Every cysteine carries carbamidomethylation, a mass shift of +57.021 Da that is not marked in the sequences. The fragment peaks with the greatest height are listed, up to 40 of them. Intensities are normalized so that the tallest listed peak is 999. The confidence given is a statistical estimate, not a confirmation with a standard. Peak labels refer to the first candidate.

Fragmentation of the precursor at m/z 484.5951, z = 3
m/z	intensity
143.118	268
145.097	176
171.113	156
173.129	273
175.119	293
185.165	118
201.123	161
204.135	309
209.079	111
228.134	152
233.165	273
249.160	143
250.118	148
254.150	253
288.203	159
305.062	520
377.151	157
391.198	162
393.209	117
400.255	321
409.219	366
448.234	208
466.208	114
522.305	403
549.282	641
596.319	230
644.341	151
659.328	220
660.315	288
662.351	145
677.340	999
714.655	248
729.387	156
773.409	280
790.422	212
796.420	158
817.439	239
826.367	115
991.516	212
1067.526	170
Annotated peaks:
a2	145.10
int. TV-CO	173.13
y1	175.12
int. TV	201.12
int. LN	228.13
b3-H2O	254.15
y2	288.20
int. LNY	391.20
y3	448.23
y4	549.28
b6-H2O	644.34
y5-H2O	659.33
y5-NH3	660.32
b6	662.35
y5	677.34
y6	790.42
y8	1067.53
Candidates, best first:
1. ATVLNYLQTCIR (confidence 99%)
PTMs: only the fixed ones; Chemical formula: C63H106N18O19S; Intensity explained: 47%; Backbone bonds with an ion: 7 of 11; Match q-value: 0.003; Measured neutral mass: 1450.763 Da; Residues the ladder does not order: A1-L4, N5-Y6

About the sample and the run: In terms of species, the sample is from Mus musculus. Sample conditions: material: cerebrospinal fluid. Digestion protease: trypsin. Precursors were fragmented using HCD; instrument: Q Exactive HF.